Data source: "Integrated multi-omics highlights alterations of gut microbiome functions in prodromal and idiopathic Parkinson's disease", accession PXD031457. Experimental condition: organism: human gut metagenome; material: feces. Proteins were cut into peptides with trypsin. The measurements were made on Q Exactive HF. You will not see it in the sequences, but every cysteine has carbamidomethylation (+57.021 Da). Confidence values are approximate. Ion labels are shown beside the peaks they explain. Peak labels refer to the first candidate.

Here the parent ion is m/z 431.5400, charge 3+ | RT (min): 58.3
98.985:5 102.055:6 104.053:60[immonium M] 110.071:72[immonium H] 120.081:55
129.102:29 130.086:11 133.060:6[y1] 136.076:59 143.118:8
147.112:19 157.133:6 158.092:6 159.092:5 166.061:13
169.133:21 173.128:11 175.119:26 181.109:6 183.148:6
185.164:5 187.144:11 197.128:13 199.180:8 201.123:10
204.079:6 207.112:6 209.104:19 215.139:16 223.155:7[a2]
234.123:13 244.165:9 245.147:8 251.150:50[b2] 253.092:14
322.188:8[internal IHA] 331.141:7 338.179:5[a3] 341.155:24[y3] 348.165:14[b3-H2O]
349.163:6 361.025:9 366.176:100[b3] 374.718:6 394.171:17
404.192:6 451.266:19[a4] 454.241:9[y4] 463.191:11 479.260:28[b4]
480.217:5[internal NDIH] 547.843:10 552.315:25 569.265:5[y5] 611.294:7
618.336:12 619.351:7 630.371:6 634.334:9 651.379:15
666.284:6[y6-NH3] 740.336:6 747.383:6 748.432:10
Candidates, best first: {"LHDIMNDIHAN": "99%"}
Chemical formula: C54H85N17O18S
Theoretical neutral mass: 1291.5979 Da
Precursor mass error: +0.2 ppm
Explained intensity: 41%
Cleavages seen: 7 of 10
Peptide ends: one end was not made by the enzyme
Residues the ladder does not order: L1-H2, M5-N6, H9-A10